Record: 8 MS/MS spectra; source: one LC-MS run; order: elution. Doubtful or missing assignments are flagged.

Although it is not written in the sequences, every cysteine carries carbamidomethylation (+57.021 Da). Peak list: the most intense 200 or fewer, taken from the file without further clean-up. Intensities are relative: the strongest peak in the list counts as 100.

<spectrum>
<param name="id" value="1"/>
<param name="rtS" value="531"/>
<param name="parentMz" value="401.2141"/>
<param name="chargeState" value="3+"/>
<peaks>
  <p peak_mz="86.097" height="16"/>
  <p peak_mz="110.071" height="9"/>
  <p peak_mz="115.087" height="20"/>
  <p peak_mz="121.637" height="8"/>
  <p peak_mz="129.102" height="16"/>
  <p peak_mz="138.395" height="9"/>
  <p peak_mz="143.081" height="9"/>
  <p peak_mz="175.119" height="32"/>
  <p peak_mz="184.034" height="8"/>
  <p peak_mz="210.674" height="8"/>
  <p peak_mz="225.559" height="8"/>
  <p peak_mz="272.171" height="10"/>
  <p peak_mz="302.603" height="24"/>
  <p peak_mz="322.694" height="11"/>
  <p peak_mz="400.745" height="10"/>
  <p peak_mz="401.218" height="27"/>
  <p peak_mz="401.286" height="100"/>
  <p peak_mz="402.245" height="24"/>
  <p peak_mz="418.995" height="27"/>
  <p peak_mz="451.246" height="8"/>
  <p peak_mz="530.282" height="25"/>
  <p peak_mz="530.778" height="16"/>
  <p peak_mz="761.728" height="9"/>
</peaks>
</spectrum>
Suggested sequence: AASAQEAIERR
ID confidence: 80%
Runners-up: anything else, probability 20%
Measured neutral mass: 1200.620 Da
Matched peaks:
* 175.119 = y1+
* 322.694 = y5++
* 451.246 = y7++
* 530.282 = y9++
* 143.081 = b2+
* 115.087 = a2+
* 86.097 = imm. L/I
* 530.778 = y9++ isotope

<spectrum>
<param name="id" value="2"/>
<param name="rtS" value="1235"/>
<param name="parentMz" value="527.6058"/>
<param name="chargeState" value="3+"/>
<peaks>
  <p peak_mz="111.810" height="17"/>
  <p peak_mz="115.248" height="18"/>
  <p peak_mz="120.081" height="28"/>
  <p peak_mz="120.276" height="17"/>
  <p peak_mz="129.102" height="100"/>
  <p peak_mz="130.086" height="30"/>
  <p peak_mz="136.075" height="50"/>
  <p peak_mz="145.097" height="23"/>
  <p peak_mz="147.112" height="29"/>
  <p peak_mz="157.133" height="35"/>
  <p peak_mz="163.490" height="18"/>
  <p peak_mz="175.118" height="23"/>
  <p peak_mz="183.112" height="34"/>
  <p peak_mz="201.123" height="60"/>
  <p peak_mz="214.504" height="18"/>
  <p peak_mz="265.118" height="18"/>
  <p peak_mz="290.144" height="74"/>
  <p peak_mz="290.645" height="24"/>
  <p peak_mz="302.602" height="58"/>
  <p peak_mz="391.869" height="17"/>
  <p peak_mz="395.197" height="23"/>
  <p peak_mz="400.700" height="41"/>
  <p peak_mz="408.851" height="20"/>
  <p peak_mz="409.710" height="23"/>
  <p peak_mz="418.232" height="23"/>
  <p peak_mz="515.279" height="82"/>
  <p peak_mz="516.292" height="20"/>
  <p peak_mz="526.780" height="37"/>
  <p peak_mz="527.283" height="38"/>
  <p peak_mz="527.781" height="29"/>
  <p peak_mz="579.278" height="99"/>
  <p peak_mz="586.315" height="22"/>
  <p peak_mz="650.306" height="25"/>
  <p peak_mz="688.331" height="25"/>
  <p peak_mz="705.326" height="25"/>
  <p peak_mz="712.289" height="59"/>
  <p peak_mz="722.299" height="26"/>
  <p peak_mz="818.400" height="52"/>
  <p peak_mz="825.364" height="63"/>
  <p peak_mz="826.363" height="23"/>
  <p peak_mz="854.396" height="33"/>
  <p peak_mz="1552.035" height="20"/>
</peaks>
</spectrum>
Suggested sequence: not identified
Measured neutral mass: 1579.796 Da

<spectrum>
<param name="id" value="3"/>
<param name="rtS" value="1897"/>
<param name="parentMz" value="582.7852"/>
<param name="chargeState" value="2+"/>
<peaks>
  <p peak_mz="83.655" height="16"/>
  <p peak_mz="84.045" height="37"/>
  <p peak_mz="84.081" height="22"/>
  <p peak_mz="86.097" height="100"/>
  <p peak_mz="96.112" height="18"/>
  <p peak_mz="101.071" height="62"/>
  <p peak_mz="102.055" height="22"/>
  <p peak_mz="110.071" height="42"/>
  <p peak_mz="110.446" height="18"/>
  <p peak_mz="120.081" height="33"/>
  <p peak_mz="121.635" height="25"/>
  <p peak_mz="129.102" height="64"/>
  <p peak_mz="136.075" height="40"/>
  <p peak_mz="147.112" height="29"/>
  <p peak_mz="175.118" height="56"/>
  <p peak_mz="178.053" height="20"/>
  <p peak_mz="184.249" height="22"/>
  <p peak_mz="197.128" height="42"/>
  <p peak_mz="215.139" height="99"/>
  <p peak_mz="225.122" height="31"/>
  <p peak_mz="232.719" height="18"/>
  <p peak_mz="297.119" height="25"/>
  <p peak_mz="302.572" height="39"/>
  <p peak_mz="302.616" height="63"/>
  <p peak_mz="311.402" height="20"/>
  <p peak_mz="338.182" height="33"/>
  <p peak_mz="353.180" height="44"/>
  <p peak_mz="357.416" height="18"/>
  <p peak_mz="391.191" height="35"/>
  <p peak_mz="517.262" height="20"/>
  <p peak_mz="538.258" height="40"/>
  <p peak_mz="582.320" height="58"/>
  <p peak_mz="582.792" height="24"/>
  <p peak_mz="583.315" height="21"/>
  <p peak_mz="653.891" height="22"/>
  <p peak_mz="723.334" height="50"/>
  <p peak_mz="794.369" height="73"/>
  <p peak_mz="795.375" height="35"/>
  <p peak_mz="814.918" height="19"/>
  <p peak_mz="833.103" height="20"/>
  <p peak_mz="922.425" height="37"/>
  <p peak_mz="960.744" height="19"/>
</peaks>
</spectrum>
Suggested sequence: EIQANAFTDR
ID confidence: 98%
Precursor error: -1.1 ppm
Matched intensity: 49%
Protein match: Peptidase S59 domain-containing protein (ASPBRDRAFT_178904, A0A1L9UH29)
Measured neutral mass: 1163.556 Da
Matched peaks:
* 175.118 = y1+
* 391.191 = y3+
* 538.258 = y4+
* 723.334 = y6+
* 794.369 = y7+
* 922.425 = y8+
* 225.122 = b2-H2O+
* 353.180 = b3-H2O+
* 102.055 = a1+
* 215.139 = a2+
* 84.045 = imm. E-H2O
* 86.097 = imm. L/I
* 101.071 = imm. Q
* 120.081 = imm. F
* 795.375 = y7+ isotope

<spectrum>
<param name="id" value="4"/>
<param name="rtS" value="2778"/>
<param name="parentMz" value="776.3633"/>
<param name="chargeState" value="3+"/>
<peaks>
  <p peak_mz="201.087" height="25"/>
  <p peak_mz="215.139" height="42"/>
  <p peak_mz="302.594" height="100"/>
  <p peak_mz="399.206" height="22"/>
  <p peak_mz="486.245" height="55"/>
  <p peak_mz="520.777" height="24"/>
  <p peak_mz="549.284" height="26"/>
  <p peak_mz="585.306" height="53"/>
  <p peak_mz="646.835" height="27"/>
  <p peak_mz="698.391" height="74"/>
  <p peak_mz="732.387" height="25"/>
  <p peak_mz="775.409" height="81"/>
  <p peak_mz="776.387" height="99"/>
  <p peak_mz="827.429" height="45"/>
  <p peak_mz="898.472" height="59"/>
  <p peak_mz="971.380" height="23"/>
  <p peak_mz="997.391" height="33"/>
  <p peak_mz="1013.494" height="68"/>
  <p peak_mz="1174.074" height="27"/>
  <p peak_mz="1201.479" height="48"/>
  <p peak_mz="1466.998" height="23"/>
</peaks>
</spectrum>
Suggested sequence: EIEAHCEQFGLDAELVSHSR
ID confidence: 90%
Precursor error: +1.4 ppm
Matched intensity: 54%
Protein match: ABC transporter domain-containing protein (ASPBRDRAFT_29354, A0A1L9UKX1)
Measured neutral mass: 2326.068 Da
Matched peaks:
* 399.206 = y3+
* 486.245 = y4+
* 585.306 = y5+
* 698.391 = y6+
* 827.429 = y7+
* 898.472 = y8+
* 1013.494 = y9+
* 997.391 = b8+
* 1201.479 = b10+
* 215.139 = a2+
* 201.087 = int. EA

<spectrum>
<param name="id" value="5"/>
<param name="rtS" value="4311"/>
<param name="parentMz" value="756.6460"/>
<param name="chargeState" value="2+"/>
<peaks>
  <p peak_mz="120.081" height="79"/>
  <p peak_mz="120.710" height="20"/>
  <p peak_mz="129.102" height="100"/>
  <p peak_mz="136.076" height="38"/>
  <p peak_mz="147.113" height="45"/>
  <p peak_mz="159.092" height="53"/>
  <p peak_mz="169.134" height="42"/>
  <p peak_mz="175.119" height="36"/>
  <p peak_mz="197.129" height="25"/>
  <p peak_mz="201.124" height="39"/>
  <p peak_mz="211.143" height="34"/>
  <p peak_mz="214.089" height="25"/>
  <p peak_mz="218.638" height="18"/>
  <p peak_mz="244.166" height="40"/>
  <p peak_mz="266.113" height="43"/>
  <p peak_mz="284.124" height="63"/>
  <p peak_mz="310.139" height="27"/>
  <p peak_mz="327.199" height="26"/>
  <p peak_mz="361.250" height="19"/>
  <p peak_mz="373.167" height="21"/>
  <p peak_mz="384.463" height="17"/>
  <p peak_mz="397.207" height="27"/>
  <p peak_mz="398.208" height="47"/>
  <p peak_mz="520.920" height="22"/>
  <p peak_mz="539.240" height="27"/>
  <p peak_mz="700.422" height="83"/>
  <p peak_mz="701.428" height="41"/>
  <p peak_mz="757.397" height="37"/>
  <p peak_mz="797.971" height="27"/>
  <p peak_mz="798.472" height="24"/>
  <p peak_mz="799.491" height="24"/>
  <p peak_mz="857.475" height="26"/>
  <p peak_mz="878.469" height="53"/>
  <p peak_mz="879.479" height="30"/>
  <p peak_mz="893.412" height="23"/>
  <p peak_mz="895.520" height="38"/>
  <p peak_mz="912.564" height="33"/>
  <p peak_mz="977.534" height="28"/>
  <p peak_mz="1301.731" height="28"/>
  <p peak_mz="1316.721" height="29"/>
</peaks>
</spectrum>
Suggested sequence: unknown
Measured neutral mass: 1511.277 Da

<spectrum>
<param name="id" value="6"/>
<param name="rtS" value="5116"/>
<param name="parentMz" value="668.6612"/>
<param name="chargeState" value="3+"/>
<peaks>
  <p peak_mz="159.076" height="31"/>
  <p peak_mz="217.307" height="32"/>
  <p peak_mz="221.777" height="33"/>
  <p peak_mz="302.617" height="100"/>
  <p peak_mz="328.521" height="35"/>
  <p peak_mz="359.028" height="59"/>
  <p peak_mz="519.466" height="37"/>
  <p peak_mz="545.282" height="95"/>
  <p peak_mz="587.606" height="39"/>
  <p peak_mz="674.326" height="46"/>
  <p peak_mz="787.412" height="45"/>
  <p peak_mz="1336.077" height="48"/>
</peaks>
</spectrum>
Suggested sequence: MCSIVQQALDALEPICR
ID confidence: 60%
Runners-up: anything else, probability 40%
Measured neutral mass: 2002.962 Da
Matched peaks:
* 545.282 = y4+
* 674.326 = y5+
* 787.412 = y6+

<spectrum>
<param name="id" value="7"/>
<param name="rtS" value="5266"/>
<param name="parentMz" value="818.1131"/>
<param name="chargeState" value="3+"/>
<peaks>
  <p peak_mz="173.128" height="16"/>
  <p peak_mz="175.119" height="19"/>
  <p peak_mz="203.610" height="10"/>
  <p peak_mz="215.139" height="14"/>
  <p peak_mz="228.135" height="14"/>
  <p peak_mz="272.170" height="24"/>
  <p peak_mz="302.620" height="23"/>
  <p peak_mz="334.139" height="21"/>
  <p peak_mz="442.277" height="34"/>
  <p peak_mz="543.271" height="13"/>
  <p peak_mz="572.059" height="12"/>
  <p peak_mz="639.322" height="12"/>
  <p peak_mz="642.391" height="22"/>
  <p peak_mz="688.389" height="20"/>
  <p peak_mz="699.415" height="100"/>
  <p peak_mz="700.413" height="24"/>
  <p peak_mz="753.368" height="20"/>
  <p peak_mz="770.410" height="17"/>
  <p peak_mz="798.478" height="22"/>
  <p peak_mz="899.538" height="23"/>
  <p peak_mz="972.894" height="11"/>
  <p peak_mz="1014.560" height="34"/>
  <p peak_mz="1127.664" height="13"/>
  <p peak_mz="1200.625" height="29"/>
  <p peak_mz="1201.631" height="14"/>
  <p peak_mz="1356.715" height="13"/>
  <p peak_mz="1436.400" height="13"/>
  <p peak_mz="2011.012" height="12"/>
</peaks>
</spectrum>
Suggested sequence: no peptide assigned
Measured neutral mass: 2451.317 Da

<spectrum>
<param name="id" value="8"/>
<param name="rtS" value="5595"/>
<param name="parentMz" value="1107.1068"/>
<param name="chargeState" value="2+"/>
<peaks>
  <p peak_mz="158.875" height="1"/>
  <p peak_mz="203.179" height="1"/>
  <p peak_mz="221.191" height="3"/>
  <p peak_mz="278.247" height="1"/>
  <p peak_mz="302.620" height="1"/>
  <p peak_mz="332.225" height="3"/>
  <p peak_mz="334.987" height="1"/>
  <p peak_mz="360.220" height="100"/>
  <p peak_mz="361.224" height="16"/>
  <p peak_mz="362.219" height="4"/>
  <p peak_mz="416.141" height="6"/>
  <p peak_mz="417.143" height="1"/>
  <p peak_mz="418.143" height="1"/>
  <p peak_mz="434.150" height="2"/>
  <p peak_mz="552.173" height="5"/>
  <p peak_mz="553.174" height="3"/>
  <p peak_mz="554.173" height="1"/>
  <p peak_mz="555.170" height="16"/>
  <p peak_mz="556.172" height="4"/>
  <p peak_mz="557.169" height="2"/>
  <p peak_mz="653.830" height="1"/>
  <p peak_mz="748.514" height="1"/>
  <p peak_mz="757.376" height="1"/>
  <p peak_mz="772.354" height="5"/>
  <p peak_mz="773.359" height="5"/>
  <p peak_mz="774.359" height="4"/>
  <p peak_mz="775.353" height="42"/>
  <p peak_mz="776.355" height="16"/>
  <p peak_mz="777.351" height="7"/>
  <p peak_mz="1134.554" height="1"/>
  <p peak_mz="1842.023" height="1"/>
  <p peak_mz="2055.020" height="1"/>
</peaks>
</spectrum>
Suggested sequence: not identified
Measured neutral mass: 2212.199 Da

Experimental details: Sample source (organism): Aspergillus brasiliensis CBS 101740. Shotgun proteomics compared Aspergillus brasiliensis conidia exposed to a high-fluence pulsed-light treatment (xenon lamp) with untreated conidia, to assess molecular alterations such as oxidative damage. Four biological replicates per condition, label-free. Protein cleavage by trypsin. The mass spectrometer was Q Exactive HF.